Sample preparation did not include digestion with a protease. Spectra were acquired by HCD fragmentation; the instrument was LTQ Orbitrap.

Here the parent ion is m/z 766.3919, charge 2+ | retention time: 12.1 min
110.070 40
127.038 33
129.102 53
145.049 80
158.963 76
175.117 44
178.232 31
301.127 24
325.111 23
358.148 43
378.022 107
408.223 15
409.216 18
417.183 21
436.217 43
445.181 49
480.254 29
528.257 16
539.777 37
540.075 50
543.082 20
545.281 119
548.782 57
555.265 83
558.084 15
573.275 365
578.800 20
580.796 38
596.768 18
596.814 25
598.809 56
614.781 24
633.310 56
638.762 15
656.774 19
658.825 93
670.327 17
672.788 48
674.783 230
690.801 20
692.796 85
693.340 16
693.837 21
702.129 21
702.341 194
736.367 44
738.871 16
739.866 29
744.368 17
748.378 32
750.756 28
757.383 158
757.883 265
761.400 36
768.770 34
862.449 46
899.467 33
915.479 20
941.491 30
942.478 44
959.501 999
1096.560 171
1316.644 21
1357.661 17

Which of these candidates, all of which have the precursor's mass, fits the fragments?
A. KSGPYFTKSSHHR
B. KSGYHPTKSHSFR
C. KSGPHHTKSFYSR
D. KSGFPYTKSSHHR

Final answer: B, KSGYHPTKSHSFR. Count the b and y ions that match: 5 for A, 17 for B, 5 for C and 5 for D.

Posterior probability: 0.99
Assignments: 175.117 (y1) | 409.216 (y3) | 633.310 (y5) | 761.400 (y6) | 862.449 (y7) | 959.501 (y8) | 480.254 (y8^2) | 1096.560 (y9) | 548.782 (y9^2) | 1316.644 (y11) | 658.825 (y11^2) | 702.341 (y12^2) | 436.217 (b4) | 573.275 (b5) | 670.327 (b6) | 899.467 (b8) | 1357.661 (b12) | 528.257 (y4-H2O) | 744.368 (y6-NH3) | 941.491 (y8-H2O) | 942.478 (y8-NH3) | 539.777 (y9-H2O^2) | 693.340 (y12-H2O^2) | 555.265 (b5-H2O) | 408.223 (a4) | 545.281 (a5) | 757.383 (prec-H2O^2) | 301.127 (int(YH)) | 358.148 (int(GYH)) | 445.181 (int(SGYH)) | 110.070 (imm. H) | 693.837 (y12-H2O^2 isotope) | 757.883 (prec-H2O^2 isotope)